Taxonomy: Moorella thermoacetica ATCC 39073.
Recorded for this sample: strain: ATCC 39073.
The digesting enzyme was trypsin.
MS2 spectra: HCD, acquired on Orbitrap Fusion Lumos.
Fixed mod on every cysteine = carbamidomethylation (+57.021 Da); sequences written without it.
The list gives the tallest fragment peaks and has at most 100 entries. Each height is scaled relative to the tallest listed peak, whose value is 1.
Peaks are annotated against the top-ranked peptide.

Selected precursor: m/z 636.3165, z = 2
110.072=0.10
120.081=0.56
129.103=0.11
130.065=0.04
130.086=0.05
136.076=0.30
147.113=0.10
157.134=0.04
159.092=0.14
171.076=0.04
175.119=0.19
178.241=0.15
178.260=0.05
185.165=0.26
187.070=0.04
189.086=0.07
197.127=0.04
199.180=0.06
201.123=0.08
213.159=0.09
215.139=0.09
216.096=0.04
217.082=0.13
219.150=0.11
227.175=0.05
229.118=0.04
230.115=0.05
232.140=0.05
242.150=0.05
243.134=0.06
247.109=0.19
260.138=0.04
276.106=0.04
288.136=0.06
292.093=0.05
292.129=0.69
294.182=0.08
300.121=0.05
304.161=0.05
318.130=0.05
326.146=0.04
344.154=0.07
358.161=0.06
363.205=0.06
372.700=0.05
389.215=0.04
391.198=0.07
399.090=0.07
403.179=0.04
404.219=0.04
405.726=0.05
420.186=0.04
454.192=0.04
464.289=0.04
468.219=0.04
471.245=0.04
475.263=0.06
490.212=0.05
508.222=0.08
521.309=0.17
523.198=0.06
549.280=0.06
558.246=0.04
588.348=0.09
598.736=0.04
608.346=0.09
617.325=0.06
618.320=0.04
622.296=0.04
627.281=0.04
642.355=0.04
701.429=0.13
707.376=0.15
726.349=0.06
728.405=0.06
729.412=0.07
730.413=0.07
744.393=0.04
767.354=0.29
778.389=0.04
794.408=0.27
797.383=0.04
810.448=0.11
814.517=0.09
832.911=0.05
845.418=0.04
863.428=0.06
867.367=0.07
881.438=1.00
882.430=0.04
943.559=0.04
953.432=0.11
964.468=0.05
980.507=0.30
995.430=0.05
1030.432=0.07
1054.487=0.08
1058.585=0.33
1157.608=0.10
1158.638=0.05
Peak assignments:
147.113	y1
294.182	y2
464.289	y4
521.309	y5
707.376	y7
794.408	y8
881.438	y9
980.507	y10
292.129	b3
391.198	b4
129.103	y1-H2O
130.086	y1-NH3
863.428	y9-H2O
363.205	a4
120.081	immonium F
First choice: SGFVSSAN[Deamidated]GGLFK
Estimated probability: 95%
Modified residues: deamidation on N8 | Molecular formula: C57H86N14O19 | Calculated monoisotopic mass: 1270.6194 Da | Bonds covered: 8 of 12 | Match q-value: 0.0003 | Protein: NADPH-dependent FMN reductase (Moth_1770, Q2RHL8) | Position in protein: 103-115